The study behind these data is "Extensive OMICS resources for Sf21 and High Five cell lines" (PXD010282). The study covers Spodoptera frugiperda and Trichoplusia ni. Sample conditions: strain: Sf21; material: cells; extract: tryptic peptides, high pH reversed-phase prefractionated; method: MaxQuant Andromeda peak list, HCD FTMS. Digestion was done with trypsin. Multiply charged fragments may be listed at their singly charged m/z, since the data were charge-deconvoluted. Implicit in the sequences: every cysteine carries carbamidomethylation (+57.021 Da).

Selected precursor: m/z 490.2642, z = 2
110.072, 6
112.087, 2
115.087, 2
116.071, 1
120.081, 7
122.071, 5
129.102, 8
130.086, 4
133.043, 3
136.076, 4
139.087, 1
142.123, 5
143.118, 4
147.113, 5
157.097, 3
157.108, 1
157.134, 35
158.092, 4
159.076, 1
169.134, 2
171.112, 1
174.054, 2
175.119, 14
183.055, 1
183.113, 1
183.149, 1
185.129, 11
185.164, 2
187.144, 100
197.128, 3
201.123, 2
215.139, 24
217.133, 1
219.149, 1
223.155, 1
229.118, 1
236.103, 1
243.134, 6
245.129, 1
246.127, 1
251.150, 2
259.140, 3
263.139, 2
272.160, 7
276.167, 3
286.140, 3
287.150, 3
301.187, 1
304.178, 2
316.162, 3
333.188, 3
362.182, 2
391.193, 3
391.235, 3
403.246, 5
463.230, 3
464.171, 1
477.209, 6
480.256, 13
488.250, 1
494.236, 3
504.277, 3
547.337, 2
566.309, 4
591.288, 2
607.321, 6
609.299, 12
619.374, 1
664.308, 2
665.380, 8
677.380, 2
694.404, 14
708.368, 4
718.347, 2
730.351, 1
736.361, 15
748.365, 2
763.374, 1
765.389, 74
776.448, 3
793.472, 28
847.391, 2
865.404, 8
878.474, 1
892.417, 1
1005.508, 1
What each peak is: [(112.087, "imm(R-NH3)"), (120.081, "imm(F)"), (129.102, "internal GV-CO"), (143.118, "internal IG-CO"), (157.097, "internal GV"), (157.108, "y1-H2O"), (158.092, "y1-NH3"), (159.076, "internal GT"), (171.112, "internal IG"), (175.119, "y1"), (187.144, "a2"), (197.128, "b2-H2O"), (201.123, "internal VE-CO"), (215.139, "b2"), (229.118, "internal VE"), (259.140, "y2-NH3"), (272.160, "b3"), (276.167, "y2"), (286.140, "internal GVE"), (316.162, "y3-NH3"), (333.188, "y3"), (463.230, "y4-NH3"), (480.256, "y4"), (591.288, "y5-H2O"), (609.299, "y5"), (708.368, "y6"), (748.365, "y7-NH3"), (765.389, "y7"), (878.474, "y8")]
Top candidate: TIGVEFGTR
Probability correct: 0.99
Modifications: none; Chemical formula: C43H70N12O14; Theoretical neutral mass: 978.5134 Da; Precursor mass error: +0.4 ppm; Cleavages seen: 8 of 8; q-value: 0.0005; Peptide ends: one end was not made by the enzyme